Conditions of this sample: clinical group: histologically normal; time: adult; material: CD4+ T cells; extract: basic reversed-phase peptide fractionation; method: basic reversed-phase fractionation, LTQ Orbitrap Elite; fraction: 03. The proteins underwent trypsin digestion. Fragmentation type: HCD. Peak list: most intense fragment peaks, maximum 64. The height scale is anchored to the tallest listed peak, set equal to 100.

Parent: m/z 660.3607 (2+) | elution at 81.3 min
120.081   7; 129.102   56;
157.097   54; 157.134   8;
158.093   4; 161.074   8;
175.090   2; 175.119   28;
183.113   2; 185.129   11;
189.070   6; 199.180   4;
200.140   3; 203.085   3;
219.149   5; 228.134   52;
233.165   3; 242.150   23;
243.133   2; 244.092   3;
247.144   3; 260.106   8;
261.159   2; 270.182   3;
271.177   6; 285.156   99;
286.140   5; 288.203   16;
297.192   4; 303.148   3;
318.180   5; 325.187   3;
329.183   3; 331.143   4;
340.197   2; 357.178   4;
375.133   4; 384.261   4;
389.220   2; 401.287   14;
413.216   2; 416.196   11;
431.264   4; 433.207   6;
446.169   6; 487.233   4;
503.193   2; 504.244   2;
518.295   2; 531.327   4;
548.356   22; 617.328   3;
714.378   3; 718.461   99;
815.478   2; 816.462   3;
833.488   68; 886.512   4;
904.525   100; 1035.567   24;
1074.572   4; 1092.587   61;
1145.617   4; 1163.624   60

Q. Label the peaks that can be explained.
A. 175.119 [y1 +R], 288.203 [y2 +L], 401.287 [y3 +L], 548.356 [y4 +F], 718.461 [y6 +GL], 833.488 [y7 +D], 904.525 [y8 +A], 1035.567 [y9 +M], 1092.587 [y10 +G], 1163.624 [y11 +A], 157.097 [b1 +[+43.0058]-L], 228.134 [b2 +A], 285.156 [b3 +G], 416.196 [b4 +M], 487.233 [b5 +A], 158.093 [y1-NH3], 271.177 [y2-NH3], 384.261 [y3-NH3], 531.327 [y4-NH3], 815.478 [y7-H2O], 816.462 [y7-NH3], 886.512 [y8-H2O], 1074.572 [y10-H2O], 129.102 [a1], 200.140 [a2], 161.074 [internal-GM-CO], 175.090 [internal-MA-CO], 189.070 [internal-GM], 203.085 [internal-MA], 233.165 [internal-LF-CO], 244.092 [internal-ADG], 260.106 [internal-AGM], 261.159 [internal-LF], 286.140 [internal-DGL], 318.180 [internal-GLF], 331.143 [internal-AGMA], 357.178 [internal-ADGL], 375.133 [internal-GMAD], 431.264 [internal-GLFL], 433.207 [internal-DGLF], 120.081 [imm F]

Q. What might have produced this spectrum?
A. [+43.0058]-LAGMADGLFLLR, firm

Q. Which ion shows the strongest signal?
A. The ion y8 accounts for m/z 904.525: the last 8 residues (ADGLFLLR), charge 1+.

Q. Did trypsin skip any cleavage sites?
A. Missed cleavages: none.

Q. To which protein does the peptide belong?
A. Tyrosine-protein kinase ZAP-70 (ZAP70, P43403), residues 26 to 37.

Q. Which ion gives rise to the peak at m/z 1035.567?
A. The signal at m/z 1035.567 is annotated y9: the last 9 residues (MADGLFLLR), charge 1+.